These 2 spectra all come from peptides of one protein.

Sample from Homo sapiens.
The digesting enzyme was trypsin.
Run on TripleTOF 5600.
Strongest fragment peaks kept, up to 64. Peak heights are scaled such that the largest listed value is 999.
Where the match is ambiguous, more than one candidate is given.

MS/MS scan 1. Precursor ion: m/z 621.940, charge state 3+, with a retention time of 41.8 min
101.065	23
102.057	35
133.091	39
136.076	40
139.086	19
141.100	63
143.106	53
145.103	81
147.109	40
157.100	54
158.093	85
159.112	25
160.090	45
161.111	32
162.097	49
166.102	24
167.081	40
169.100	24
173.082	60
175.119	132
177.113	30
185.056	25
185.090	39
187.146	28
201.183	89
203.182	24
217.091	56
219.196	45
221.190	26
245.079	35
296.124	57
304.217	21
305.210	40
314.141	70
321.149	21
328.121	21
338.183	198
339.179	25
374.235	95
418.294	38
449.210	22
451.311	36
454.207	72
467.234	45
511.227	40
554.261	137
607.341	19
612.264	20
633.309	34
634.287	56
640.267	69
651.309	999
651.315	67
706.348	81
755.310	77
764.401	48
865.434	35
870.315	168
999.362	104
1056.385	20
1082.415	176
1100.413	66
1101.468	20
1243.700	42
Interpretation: [iTRAQ8plex]-C[Methylthio]GEDDETIPSEYR, 99%
Assigned peaks: Imm-Y = 136.08, y(1)-NH3 = 158.09, internal-PS-H2O = 167.08, y(1) = 175.12, internal-PS = 185.09, intact tag = 305.21, y(2) = 338.18, y(3)-H2O = 449.21, b(1) = 454.21, y(3) = 467.23, b(2) = 511.23, y(4) = 554.26, y(5)-H2O = 633.31, y(5)-NH3 = 634.29, b(3) = 640.27, y(5) = 651.31, b(4) = 755.31, y(6) = 764.40, y(7) = 865.43, b(5) = 870.32, b(6) = 999.36, b(7)-H2O = 1082.42, b(7) = 1100.41

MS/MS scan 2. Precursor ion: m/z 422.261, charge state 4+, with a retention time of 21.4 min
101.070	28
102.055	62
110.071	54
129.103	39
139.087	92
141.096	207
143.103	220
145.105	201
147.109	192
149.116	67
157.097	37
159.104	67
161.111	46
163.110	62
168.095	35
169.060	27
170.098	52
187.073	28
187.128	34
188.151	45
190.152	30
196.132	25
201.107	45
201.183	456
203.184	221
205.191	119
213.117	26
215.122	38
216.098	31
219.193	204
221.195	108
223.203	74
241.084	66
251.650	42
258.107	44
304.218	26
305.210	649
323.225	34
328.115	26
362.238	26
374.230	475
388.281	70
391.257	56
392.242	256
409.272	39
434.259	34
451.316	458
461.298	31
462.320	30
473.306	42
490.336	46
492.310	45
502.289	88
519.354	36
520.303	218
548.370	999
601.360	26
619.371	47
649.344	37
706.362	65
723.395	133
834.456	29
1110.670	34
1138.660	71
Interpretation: [iTRAQ8plex]-SQEGK[iTRAQ8plex]PK[iTRAQ8plex], 99%
Assigned peaks: Imm-Q = 101.07, Imm-E = 102.06, intact tag = 305.21, b(1) = 392.24, y(1) = 451.32, a(2) = 492.31, b(2)-H2O = 502.29, y(4)++ = 519.35, b(2) = 520.30, y(2) = 548.37, internal-EGK[iTRAQ8plex]-H2O = 601.36, internal-EGK[iTRAQ8plex] = 619.37, b(3) = 649.34, b(4) = 706.36, a(5) = 1110.67, b(5) = 1138.66

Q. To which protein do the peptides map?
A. Calpastatin (CAST, P20810).

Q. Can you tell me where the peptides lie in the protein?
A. SQEGKPK (52-58), CGEDDETIPSEYR (328-340).

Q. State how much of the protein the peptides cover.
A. 20/708 residues (3%).